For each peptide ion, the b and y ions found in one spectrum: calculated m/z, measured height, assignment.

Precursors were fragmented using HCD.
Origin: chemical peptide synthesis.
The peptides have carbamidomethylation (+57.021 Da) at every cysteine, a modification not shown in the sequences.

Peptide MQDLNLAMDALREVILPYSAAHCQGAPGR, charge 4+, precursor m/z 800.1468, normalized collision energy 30
- 175.119/8 [y1+]
- 260.106/73 [b2+]
- 329.193/22 [y3+]
- 373.174/3 [y7++]
- 375.133/63 [b3+]
- 400.230/3 [y4+]
- 441.704/15 [y8++]
- 457.252/10 [y5+]
- 457.879/5 [y13+++]
- 477.222/6 [y9++]
- 488.217/12 [b4+]
- 512.741/3 [y10++]
- 556.257/10 [y11++]
- 585.310/7 [y6+]
- 602.260/9 [b5+]
- 661.339/5 [y18+++]
- 686.315/74 [y13++]
- 699.034/3 [y19+++]
- 715.344/9 [b6+]
- 722.713/18 [y20+++]
- 742.857/19 [y14++]
- 745.341/17 [y7+]
- 751.361/7 [b13++]
- 761.055/11 [y21+++]
- 799.399/16 [y15++]
- 804.735/33 [y22+++]
- 828.414/92 [y23+++]
- 848.933/4 [y16++]
- 857.437/7 [b15++]
- 866.109/37 [y24+++]
- 882.400/17 [y8+]
- 904.123/65 [y25+++]
- 913.979/6 [b16++]
- 941.818/31 [y26+++]
- 953.437/7 [y9+]
- 980.160/100 [y27+++]
- 1022.846/12 [y28+++]
- 1111.506/6 [y11+]
- 1206.599/4 [y22++]
- 1242.118/4 [y23++]
- 1371.622/17 [y13+]

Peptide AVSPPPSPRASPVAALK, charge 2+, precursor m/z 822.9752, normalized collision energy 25
- 147.113/9 [y1+]
- 171.113/4 [b2+]
- 258.145/4 [b3+]
- 260.197/10 [y2+]
- 331.234/6 [y3+]
- 355.198/2 [b4+]
- 402.271/5 [y4+]
- 452.250/1 [b5+]
- 572.809/3 [b12++]
- 597.354/2 [y12++]
- 598.392/1 [y6+]
- 645.880/5 [y13++]
- 657.862/5 [b14++]
- 693.380/22 [b15++]
- 694.406/100 [y14++]
- 737.922/64 [y15++]
- 749.922/16 [b16++]
- 787.457/2 [y16++]
- 889.489/1 [b9+]
- 1009.615/1 [y10+]
- 1047.558/2 [b11+]
- 1144.611/1 [b12+]
- 1193.700/4 [y12+]
- 1243.679/5 [b13+]
- 1290.753/9 [y13+]
- 1314.716/6 [b14+]
- 1385.754/13 [b15+]
- 1387.806/4 [y14+]
- 1474.838/1 [y15+]
- 1498.838/10 [b16+]

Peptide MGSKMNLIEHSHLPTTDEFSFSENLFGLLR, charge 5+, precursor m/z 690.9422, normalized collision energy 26
- 175.119/12 [y1+]
- 288.203/9 [y2+]
- 303.192/6 [y5++]
- 359.734/3 [y6++]
- 401.287/5 [y3+]
- 404.196/1 [b4+]
- 416.756/1 [y7++]
- 438.228/2 [b8++]
- 458.309/71 [y4+]
- 481.277/1 [y8++]
- 559.613/2 [b15+++]
- 571.278/2 [b10++]
- 593.296/2 [b16+++]
- 598.327/2 [y10++]
- 605.377/100 [y5+]
- 631.638/10 [b17+++]
- 641.843/3 [y11++]
- 674.652/29 [b18+++]
- 683.324/6 [b12++]
- 715.377/3 [y12++]
- 718.461/11 [y6+]
- 723.675/14 [b19+++]
- 739.866/15 [b13++]
- 752.686/16 [b20+++]
- 762.364/3 [b7+]
- 779.899/2 [y13++]
- 801.708/2 [b21+++]
- 830.719/6 [b22+++]
- 832.504/14 [y7+]
- 873.733/4 [b23+++]
- 889.440/3 [b16++]
- 911.748/9 [b24+++]
- 946.953/4 [b17++]
- 949.442/3 [b25+++]
- 961.547/3 [y8+]
- 1011.475/11 [b18++]
- 1048.579/3 [y9+]
- 1085.009/4 [b19++]
- 1128.525/5 [b20++]
- 1202.059/3 [b21++]

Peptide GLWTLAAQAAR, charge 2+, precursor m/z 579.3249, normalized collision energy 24
- 171.113/5 [b2+]
- 175.119/4 [y1+]
- 246.156/7 [y2+]
- 317.193/8 [y3+]
- 350.709/1 [y7++]
- 357.192/13 [b3+]
- 445.252/15 [y4+]
- 458.240/18 [b4+]
- 494.272/33 [y9++]
- 516.289/42 [y5+]
- 550.814/1 [y10++]
- 571.324/9 [b5+]
- 587.326/100 [y6+]
- 642.361/7 [b6+]
- 700.410/44 [y7+]
- 713.398/3 [b7+]
- 801.458/51 [y8+]
- 841.457/1 [b8+]
- 912.494/2 [b9+]
- 983.531/1 [b10+]
- 987.537/10 [y9+]

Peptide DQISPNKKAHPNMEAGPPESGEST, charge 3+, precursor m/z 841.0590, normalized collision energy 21
- 120.066/9 [y1+]
- 207.098/65 [y2+]
- 244.093/19 [b2+]
- 336.140/9 [y3+]
- 357.177/5 [b3+]
- 393.162/8 [y4+]
- 480.194/31 [y5+]
- 560.299/22 [b10++]
- 609.236/3 [y6+]
- 665.847/2 [b12++]
- 706.289/8 [y7+]
- 731.367/5 [b13++]
- 795.888/21 [b14++]
- 803.342/25 [y8+]
- 831.407/47 [b15++]
- 859.918/84 [b16++]
- 908.444/30 [b17++]
- 931.400/6 [y10+]
- 956.970/7 [b18++]
- 1021.492/100 [b19++]
- 1039.484/4 [y20++]
- 1065.008/33 [b20++]
- 1083.000/8 [y21++]
- 1093.518/28 [b21++]
- 1139.542/7 [y22++]
- 1158.040/72 [b22++]
- 1201.556/5 [b23++]

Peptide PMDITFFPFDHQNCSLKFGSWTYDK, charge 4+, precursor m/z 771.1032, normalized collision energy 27
- 147.113/29 [y1+]
- 229.101/58 [b2+]
- 262.140/12 [y2+]
- 344.127/100 [b3+]
- 425.203/10 [y3+]
- 457.212/31 [b4+]
- 502.230/4 [y8++]
- 526.251/7 [y4+]
- 558.259/15 [b5+]
- 566.277/12 [y9++]
- 624.290/28 [y15+++]
- 705.328/26 [b6+]
- 744.006/76 [y18+++]
- 793.028/40 [y19+++]
- 803.372/9 [y13++]
- 842.051/19 [y20+++]
- 852.396/17 [b7+]
- 856.384/22 [y7+]
- 875.734/65 [y21+++]
- 935.931/12 [y15++]
- 951.771/58 [y23+++]
- 993.444/13 [y16++]
- 995.451/31 [y24+++]
- 1003.452/30 [y8+]
- 1115.505/77 [y18++]
- 1189.039/21 [y19++]

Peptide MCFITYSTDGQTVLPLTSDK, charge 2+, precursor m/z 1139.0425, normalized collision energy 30
- 147.113/2 [y1+]
- 262.140/3 [y2+]
- 292.078/36 [b2+]
- 349.172/9 [y3+]
- 439.147/35 [b3+]
- 450.219/17 [y4+]
- 552.231/4 [b4+]
- 660.356/100 [y6+]
- 773.440/35 [y7+]
- 872.509/4 [y8+]
- 973.556/13 [y9+]
- 1158.636/10 [y11+]
- 1273.663/4 [y12+]
- 1374.711/8 [y13+]
- 1461.743/12 [y14+]
- 1624.807/3 [y15+]

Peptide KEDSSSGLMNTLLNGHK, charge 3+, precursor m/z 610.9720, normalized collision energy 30
- 147.113/51 [y1+]
- 258.145/13 [b2+]
- 341.193/13 [y3+]
- 455.236/14 [y4+]
- 514.271/10 [y9++]
- 568.320/58 [y5+]
- 575.756/12 [b11++]
- 681.404/51 [y6+]
- 691.289/68 [b7+]
- 782.452/40 [y7+]
- 804.373/100 [b8+]
- 896.495/53 [y8+]
- 935.414/41 [b9+]
- 1027.535/11 [y9+]
- 1049.457/9 [b10+]
- 1150.505/9 [b11+]

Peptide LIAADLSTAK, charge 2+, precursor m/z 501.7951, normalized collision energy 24
- 147.113/2 [y1+]
- 218.150/1 [y2+]
- 227.175/36 [b2+]
- 298.213/8 [b3+]
- 319.198/1 [y3+]
- 369.250/1 [b4+]
- 388.711/1 [y8++]
- 406.230/2 [y4+]
- 445.253/4 [y9++]
- 484.277/2 [b5+]
- 519.314/3 [y5+]
- 634.341/7 [y6+]
- 705.378/14 [y7+]
- 776.415/100 [y8+]
- 889.499/5 [y9+]

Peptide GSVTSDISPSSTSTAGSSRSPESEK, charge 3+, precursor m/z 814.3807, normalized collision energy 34
- 145.061/3 [b2+]
- 147.113/10 [y1+]
- 244.129/10 [b3+]
- 276.155/4 [y2+]
- 345.177/23 [b4+]
- 363.187/14 [y3+]
- 432.209/3 [b5+]
- 547.236/7 [b6+]
- 589.283/8 [y5+]
- 660.320/3 [b7+]
- 661.813/3 [y13++]
- 676.315/4 [y6+]
- 712.337/5 [y14++]
- 755.853/10 [y15++]
- 799.369/15 [y16++]
- 847.895/100 [y17++]
- 883.414/5 [b19++]
- 891.411/97 [y18++]
- 919.448/5 [y8+]
- 947.953/22 [y19++]
- 1005.467/18 [y20++]
- 1006.480/13 [y9+]
- 1039.977/3 [b22++]
- 1048.983/20 [y21++]
- 1063.501/23 [y10+]
- 1099.506/14 [y22++]
- 1134.539/15 [y11+]
- 1235.586/9 [y12+]
- 1322.618/17 [y13+]
- 1423.666/11 [y14+]
- 1510.698/5 [y15+]
- 1597.730/6 [y16+]
- 1694.783/10 [y17+]

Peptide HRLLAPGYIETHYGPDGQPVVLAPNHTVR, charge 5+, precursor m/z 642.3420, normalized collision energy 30
- 175.119/12 [y1+]
- 230.147/2 [b6+++]
- 249.154/4 [b7+++]
- 256.651/3 [y4++]
- 260.671/8 [b4++]
- 274.187/2 [y2+]
- 296.190/37 [b5++]
- 344.716/9 [b6++]
- 362.198/46 [y6++]
- 373.227/15 [b7++]
- 375.235/6 [y3+]
- 384.217/2 [b10+++]
- 397.717/21 [y7++]
- 401.572/32 [y11+++]
- 454.259/15 [y8++]
- 454.759/38 [b8++]
- 463.586/4 [b12+++]
- 503.793/27 [y9++]
- 511.301/14 [b9++]
- 512.294/11 [y4+]
- 520.335/9 [b4+]
- 536.948/3 [b14+++]
- 553.327/5 [y10++]
- 575.822/9 [b10++]
- 591.373/54 [b5+]
- 601.854/37 [y11++]
- 607.641/11 [b16+++]
- 626.337/17 [y5+]
- 626.346/17 [b11++]
- 626.648/15 [b17+++]
- 669.334/34 [b18+++]
- 694.875/9 [b12++]
- 701.685/5 [b19+++]
- 723.390/100 [y6+]
- 767.398/6 [y21+++]
- 776.407/6 [b13++]
- 794.427/44 [y7+]
- 800.434/10 [y15++]
- 804.918/10 [b14++]
- 805.425/13 [b22+++]
- 828.944/6 [y16++]
- 907.511/32 [y8+]
- 908.510/30 [b8+]
- 910.958/11 [b16++]
- 939.468/16 [b17++]
- 1003.498/45 [b18++]
- 1006.579/21 [y9+]
- 1202.700/4 [y11+]

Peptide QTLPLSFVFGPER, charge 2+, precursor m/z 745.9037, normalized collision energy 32
- 175.119/5 [y1+]
- 230.114/20 [b2+]
- 343.198/9 [b3+]
- 401.214/4 [y3+]
- 458.236/11 [y4+]
- 574.809/11 [y10++]
- 605.304/17 [y5+]
- 631.351/3 [y11++]
- 704.373/13 [y6+]
- 851.441/13 [y7+]
- 886.503/1 [b8+]
- 938.473/32 [y8+]
- 1051.557/9 [y9+]
- 1148.610/100 [y10+]
- 1261.694/12 [y11+]
- 1362.742/2 [y12+]